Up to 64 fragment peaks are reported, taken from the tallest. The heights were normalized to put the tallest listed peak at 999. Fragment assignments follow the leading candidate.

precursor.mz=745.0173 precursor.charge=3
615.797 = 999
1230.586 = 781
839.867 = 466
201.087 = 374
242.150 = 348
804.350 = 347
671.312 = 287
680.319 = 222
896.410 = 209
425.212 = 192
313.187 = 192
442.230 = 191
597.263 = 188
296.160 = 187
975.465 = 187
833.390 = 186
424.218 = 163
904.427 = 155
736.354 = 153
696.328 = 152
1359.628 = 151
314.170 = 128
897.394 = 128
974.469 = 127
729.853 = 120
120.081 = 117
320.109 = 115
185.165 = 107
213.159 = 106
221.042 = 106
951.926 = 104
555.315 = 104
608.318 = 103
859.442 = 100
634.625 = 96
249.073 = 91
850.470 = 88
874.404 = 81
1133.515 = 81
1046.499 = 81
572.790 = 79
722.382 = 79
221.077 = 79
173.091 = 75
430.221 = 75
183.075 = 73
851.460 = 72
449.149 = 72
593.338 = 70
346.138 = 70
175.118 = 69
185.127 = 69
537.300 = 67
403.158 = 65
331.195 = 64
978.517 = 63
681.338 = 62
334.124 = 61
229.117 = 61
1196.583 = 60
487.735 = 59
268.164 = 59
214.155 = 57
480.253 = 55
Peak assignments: y1 at 175.118, y3 at 425.212, y5 at 597.263, y6 at 696.328, y7 at 833.390, y8 at 904.427, y9 at 975.465, y10 at 1046.499, y12 at 1230.586, y12^2 at 615.797, y13 at 1359.628, y13^2 at 680.319, y14^2 at 729.853, y15^2 at 804.350, y16^2 at 839.867, y17^2 at 896.410, b2 at 201.087, b3 at 314.170, b4 at 442.230, b5 at 555.315, y13-H2O^2 at 671.312, y18-NH3^2 at 951.926, b2-H2O at 183.075, b3-H2O at 296.160, b4-H2O at 424.218, b5-H2O at 537.300, a2 at 173.091, internal AL at 185.127, internal LQ-CO at 214.155, internal AC[Methylthio] at 221.042, internal C[Methylthio]V-CO at 221.077, internal VE at 229.117, internal LQ at 242.150, internal C[Methylthio]V at 249.073, internal ALQ at 313.187, internal AC[Methylthio]V at 320.109, internal LAC[Methylthio] at 334.124, internal AC[Methylthio]VE at 449.149
Leading candidate: EALQLAC[Methylthio]VEPSAAAHVGDSYR 99%
Calculated monoisotopic mass: 2232.0303 Da | Precursor mass error: -0.1 ppm | Intensity explained: 77% | Bond coverage: 16 of 20 | Source protein: Haloacid dehalogenase-like hydrolase domain-containing protein 3 (Hdhd3, A6J7V3) | Position in protein: 175-195 | Protein's organism: Rattus norvegicus | Measured neutral mass: 2232.030 Da

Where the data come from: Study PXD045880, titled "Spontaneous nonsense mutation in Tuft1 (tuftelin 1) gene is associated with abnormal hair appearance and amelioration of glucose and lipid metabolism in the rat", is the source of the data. The specimen is from Rattus norvegicus. Recorded for this sample: strain: BXH6 recombinant inbred; material: liver; genotype: Tuft1 nonsense mutant. Digestion was done with trypsin. Spectra from Orbitrap Exploris 480, fragmentation method HCD.